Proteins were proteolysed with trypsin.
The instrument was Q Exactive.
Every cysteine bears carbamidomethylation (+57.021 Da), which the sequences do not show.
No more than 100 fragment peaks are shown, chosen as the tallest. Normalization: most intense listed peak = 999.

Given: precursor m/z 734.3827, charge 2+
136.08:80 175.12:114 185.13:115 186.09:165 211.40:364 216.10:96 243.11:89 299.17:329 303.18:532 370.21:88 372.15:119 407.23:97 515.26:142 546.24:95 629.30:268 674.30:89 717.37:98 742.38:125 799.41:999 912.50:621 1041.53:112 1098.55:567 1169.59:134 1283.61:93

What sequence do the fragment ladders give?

The neutral mass of the precursor (m/z 734.3827, 2+) is 1466.751 Da.

Start at 19.018 (water plus a proton) and follow the y series from the C-terminus:
y1 175.12: +156.10 = R
y2 303.18: +128.06 = Q
y4 515.26: +212.08 = a mass that would fit D + P
y5 629.30: +114.04 = N
y6 742.38: +113.08 = L/I
y7 799.41: +57.03 = G
y8 912.50: +113.09 = L/I
y9 1041.53: +129.03 = E
y10 1098.55: +57.02 = G
y11 1169.59: +71.04 = A
Mass difference, last y ion to MH+: 298.17 = unidentified residues

b fragments, read from the N-terminus, starting with one proton (1.007):
b2 185.13: +184.12 = a mass that would fit A + L/I
b3 299.17: +114.04 = N
b4 370.21: +71.04 = A

These singly charged ions give only part of the sequence: (184.12 Da)NAGELGLN(212.08 Da)QR. Any L could be I.

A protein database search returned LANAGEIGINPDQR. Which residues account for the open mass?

Gap 184.12 -> LA (184.121)
Gap 212.08 -> PD (212.080)
The peptide's calculated mass is 1466.748 Da.

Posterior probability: 0.99
Explained peaks: y1 (175.12) | b2 (185.13) | int. AN (186.09) | int. NAG (243.11) | b3 (299.17) | y2 (303.18) | b4 (370.21) | int. NAGE (372.15) | y4 (515.26) | y5 (629.30) | y6 (742.38) | y7 (799.41) | y8 (912.50) | y9 (1041.53) | y10 (1098.55) | y11 (1169.59)